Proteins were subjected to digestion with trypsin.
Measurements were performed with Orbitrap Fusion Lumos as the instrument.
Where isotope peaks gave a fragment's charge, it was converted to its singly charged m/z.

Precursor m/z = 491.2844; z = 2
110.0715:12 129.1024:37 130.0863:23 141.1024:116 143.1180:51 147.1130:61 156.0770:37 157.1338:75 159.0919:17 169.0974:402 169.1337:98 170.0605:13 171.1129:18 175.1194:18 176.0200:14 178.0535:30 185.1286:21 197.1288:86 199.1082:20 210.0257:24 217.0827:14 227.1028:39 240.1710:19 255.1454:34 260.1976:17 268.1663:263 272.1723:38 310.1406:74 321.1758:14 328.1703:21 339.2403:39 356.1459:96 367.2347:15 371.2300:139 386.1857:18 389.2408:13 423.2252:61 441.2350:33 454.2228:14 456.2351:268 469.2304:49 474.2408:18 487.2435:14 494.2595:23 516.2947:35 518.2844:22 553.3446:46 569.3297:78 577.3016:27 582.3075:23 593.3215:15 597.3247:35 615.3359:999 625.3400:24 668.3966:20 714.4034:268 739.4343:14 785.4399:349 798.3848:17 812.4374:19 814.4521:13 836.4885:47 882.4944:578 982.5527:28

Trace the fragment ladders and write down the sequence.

Neutral mass 980.554 Da (precursor m/z 491.2844, 2+).

Stepping through the y ions from the C-terminus, beginning from water plus a proton (19.018):
y1 147.1130: +128.0952 = K
y2 260.1976: +113.0846 = L/I
y3 389.2408: +129.0432 = tentatively E
y4 518.2844: +129.0436 = E
y5 615.3359: +97.0515 = P
y6 714.4034: +99.0675 = V
y7 785.4399: +71.0365 = A
y8 882.4944: +97.0545 = P
The last y ion falls 99.07 short of MH+, which corresponds to V

b-ion ladder, read starting at the N-terminus, from a single proton (1.007):
b2 197.1288: +196.1215 = tentatively P + V, order unknown
b3 268.1663: +71.0375 = A
b4 367.2347: +99.0684 = V

From these steps alone: VPAVPE<gap 129.0432>LK. L stands for leucine or isoleucine, which have the same mass.

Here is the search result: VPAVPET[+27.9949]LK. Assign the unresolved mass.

Gap 129.0432 -> T[+27.9949] (129.043)
Peptide mass: 980.554 Da (calculated).

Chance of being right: 0.90
What each peak is: y1-H2O at 129.10 | y1-NH3 at 130.09 | internal PA-CO at 141.10 | internal AV-CO at 143.12 | y1 at 147.11 | internal PA at 169.10 | a2 at 169.13 | internal AV at 171.11 | b2 at 197.13 | internal PE-CO at 199.11 | internal PE at 227.10 | a3 at 240.17 | y2 at 260.20 | b3 at 268.17 | a4 at 339.24 | internal PET[+27.9949] at 356.15 | b4 at 367.23 | y3-H2O at 371.23 | y3 at 389.24 | internal PET[+27.9949]L at 469.23 | internal PAVPE at 494.26 | y4 at 518.28 | y5-H2O at 597.32 | y5 at 615.34 | y6 at 714.40 | y7 at 785.44 | y8 at 882.49